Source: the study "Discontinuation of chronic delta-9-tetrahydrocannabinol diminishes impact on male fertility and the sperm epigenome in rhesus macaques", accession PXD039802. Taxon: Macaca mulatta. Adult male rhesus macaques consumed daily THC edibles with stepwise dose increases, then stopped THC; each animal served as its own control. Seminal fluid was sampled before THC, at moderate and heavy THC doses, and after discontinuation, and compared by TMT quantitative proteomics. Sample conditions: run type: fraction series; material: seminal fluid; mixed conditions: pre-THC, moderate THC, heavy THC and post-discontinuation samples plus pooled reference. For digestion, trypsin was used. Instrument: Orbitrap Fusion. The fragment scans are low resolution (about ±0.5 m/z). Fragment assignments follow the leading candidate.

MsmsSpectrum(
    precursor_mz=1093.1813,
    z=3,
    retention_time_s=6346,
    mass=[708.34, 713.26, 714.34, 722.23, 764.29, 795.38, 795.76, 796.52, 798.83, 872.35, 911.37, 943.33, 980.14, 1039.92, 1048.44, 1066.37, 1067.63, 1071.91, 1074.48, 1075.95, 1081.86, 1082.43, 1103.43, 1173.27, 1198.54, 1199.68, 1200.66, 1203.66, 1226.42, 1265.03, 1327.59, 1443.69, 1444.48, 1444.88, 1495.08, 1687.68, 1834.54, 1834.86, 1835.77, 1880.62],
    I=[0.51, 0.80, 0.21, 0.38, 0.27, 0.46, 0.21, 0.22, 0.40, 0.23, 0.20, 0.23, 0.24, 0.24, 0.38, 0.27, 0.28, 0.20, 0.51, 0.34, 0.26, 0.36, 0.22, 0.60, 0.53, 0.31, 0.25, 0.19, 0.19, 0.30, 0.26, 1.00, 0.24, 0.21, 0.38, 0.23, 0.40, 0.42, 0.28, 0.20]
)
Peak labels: {"y3": 708.34, "y10(2+)": 722.23, "b4-H2O or b11(2+)": 764.29, "y4": 795.38, "y11(2+)": 795.76, "y13(2+) or b5-H2O": 911.37, "b15(2+)": 1048.44, "y7": 1082.43, "b8": 1198.54, "b8 isotope": 1199.68, "b9": 1327.59, "y10": 1443.69, "b12": 1687.68, "b13": 1834.86, "b13 isotope": 1835.77}
Top candidate: (tmtpro)-YAQDFGLVEEAC(cam)FPYTGN(deam)DSPC(cam)K(tmtpro)
Certainty: 80%
Close rivals: nothing close
Observed mass: 3276.522 Da